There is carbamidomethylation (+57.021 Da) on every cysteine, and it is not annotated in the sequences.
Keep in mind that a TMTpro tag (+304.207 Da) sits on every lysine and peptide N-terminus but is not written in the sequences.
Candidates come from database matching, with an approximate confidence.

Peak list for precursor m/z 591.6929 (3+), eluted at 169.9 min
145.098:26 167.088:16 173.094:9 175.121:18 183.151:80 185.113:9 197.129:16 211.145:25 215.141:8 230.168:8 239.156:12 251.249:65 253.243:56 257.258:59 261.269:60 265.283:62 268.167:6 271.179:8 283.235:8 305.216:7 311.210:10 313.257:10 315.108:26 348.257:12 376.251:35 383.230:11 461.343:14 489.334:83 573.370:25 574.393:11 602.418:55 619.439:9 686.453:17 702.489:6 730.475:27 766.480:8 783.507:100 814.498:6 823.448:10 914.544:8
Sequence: ALLQEMPLTALLR 0.99
Elemental formula: C74[13C]7H142N18[15N]2O21S
Share of listed intensity explained: 41%
Bond coverage: 9 of 12
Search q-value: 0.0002
Observed mass: 1772.057 Da
Order taken from the database: T9-L12
Fragment annotation: y1+ 175.121, y5+ 573.370, y6+ 686.453, y7+ 783.507, y8+ 914.544, b1+ 376.251, b2+ 489.334, b3+ 602.418, b4+ 730.475, y2-NH3+ 271.179, y7-NH3+ 766.480, a1+ 348.257, a2+ 461.343, PLTA internal 383.230, whole tag 305.216

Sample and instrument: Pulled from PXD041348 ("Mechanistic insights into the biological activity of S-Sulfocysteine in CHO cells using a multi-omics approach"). Sampled organism(s): Cricetulus griseus. The sample: run type: fraction series; strain: CHO-K1 GS; material: cells; extract: tryptic peptides, high pH reversed-phase fraction; fraction: fraction 4. The sample was digested using trypsin. Recorded on timsTOF Pro.